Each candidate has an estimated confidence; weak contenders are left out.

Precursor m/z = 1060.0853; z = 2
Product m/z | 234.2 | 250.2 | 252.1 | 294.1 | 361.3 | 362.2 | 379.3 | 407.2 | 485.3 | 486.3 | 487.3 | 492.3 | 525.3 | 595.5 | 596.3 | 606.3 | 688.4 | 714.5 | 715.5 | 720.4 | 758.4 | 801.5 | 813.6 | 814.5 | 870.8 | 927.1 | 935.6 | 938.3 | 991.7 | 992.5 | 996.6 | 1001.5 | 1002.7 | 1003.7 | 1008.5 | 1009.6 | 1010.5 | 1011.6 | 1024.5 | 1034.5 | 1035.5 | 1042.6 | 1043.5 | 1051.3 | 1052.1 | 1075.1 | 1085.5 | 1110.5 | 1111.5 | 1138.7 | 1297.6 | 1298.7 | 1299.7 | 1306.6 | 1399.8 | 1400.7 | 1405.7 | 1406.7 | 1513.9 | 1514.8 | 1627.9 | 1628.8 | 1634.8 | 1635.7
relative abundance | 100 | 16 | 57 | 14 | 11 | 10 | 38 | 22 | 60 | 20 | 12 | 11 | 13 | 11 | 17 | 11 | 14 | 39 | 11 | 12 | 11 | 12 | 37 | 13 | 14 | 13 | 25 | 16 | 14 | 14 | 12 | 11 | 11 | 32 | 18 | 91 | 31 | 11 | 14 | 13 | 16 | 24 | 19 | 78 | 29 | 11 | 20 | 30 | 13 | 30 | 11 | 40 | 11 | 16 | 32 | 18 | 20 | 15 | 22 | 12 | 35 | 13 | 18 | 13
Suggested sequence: IK[+8.0142]ELNNTC[+57.0215]EPVVTQPK[+8.0142]PK[+8.0142]
Probability correct: 99%
Molecular formula: C73[13C]18H155N19[15N]6O29S
Theoretical neutral mass: 2118.1569 Da
Precursor error: -0.4 ppm
Intensity explained: 73%
Bonds covered: 13 of 17
From protein: Heat shock protein 105 kDa (HSPH1, Q92598)
Protein positions: 789-806
Precursor neutral mass: 2118.156 Da
Residues the ladder does not order: P10-V11, T13-Q14, P15-K16, P17-K18
Peak labels: 234.2 (y2-H2O), 1009.6 (y9), 1051.3 (precursor-H2O++), 485.3 (y4), 252.1 (y2), 1298.7 (y11), 714.5 (y6), 379.3 (b3), 813.6 (y7), 1627.9 (y14), 1003.7 (y17++), 1399.8 (y12), 1010.5 (y9 isotope), 1110.5 (b9), 1138.7 (y10), 935.6 (y16++), 1513.9 (y13), 486.3 (y4 isotope), 1405.7 (b12), 1634.8 (b14), 1400.7 (y12 isotope), 596.3 (y5-NH3), 1306.6 (b11), 250.2 (b2), 1406.7 (b12 isotope), 1628.8 (y14 isotope), 814.5 (y7 isotope), 1635.7 (b14 isotope), 1111.5 (b9 isotope), 720.4 (b6), 1514.8 (y13 isotope), 361.3 (b3-H2O), 606.3 (b5), 595.5 (y5-H2O or b10-H2O++), 492.3 (b4), 1299.7 (y11 isotope), 715.5 (y6 isotope)

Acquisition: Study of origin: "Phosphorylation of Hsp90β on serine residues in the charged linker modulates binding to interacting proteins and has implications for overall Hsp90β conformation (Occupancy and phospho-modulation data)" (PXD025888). The biological source of the sample is Homo sapiens. The instrument used was Orbitrap Fusion. Fragment tolerance: 0.5 m/z.